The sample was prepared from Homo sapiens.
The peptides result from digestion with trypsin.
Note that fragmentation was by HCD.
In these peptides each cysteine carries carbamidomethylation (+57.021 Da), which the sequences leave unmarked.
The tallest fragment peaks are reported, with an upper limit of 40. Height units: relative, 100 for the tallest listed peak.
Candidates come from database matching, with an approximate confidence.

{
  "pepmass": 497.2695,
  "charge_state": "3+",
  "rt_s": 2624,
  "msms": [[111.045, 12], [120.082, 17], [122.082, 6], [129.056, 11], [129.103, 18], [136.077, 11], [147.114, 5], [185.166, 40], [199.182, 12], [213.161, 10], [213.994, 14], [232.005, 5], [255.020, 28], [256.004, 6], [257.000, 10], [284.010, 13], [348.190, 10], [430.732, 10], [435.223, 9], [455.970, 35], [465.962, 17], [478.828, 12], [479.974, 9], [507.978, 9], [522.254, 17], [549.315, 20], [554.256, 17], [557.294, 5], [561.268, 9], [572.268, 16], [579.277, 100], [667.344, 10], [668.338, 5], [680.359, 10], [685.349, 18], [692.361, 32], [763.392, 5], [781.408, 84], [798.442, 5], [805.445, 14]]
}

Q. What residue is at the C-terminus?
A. K, that is, lysine.

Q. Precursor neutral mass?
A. A neutral mass of 1488.787 Da follows from (m/z − 1.00728) × 3.

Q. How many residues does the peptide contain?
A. 15 residues long.

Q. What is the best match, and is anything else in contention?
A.
1. QDQSIILLGSSGSGK - very high, 99%

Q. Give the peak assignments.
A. 129.103 = y1-H2O; 147.114 = y1; 348.190 = y4; 435.223 = y5; 522.254 = y6; 554.256 = b5-H2O; 561.268 = y7-H2O; 572.268 = b5; 579.277 = y7; 667.344 = b6-H2O; 668.338 = b6-NH3; 685.349 = b6; 692.361 = y8; 781.408 = b7-NH3; 798.442 = b7; 805.445 = y9

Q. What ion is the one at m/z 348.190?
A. The identity of the m/z 348.190 peak is y4: the last 4 residues (GSGK), charge 1+.

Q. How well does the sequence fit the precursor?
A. Theoretical m/z 497.2667; mass error +5.6 ppm.